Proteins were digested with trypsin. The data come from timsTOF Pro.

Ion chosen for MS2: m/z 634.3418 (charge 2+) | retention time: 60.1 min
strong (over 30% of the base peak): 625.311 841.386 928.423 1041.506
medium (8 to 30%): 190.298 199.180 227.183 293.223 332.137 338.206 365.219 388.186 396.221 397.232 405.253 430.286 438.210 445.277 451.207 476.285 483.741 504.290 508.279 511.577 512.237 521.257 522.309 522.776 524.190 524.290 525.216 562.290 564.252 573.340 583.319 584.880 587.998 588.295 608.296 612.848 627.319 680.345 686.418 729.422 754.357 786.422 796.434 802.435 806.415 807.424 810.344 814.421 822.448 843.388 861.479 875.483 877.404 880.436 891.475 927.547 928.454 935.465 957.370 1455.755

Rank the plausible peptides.
LLLSSELYC[Propionamide]R (confident, 99%)

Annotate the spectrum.
199.18 a2, 332.14 y2-NH3, 521.26 y8++, 625.31 y4, 754.36 y5, 841.39 y6, 928.42 y7, 1041.51 y8